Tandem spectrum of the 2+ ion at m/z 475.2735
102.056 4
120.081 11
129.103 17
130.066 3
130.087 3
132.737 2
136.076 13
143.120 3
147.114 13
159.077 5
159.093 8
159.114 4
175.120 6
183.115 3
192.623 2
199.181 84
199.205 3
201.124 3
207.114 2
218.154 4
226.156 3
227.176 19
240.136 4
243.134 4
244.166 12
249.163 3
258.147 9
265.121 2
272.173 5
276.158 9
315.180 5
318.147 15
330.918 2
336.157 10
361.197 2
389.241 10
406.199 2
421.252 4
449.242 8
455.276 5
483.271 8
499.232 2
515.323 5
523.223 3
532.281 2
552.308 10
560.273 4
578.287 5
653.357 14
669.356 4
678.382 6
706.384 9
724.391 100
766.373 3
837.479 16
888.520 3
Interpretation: TGLYASLPK
Chance of being right: 90%
Formula: C44H72N10O13 | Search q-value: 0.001 | Source protein: Nucleoside triphosphate pyrophosphohydrolase (C3Y92_17625, A0A4P6HQH2) | Protein positions: 135-143
Peak labels:
y1-H2O	129.103
y1-NH3	130.087
imm Y	136.076
y1	147.114
b2	159.077
y2-H2O	226.156
y2	244.166
y5-H2O(2+)	249.163
y5	515.323
y6	678.382
b7	706.384

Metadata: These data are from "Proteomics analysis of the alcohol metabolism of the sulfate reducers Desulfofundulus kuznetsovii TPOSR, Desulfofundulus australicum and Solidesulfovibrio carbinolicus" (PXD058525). The sample: material: cells; genotype: wild type; treatment: electron donor: methanol; dose: 20 mM; medium: sulfate basal medium with cobalt and vitamin B12; time: mid-exponential phase. Enzyme: trypsin. Instrument: Orbitrap Exploris 480; fragmentation: HCD.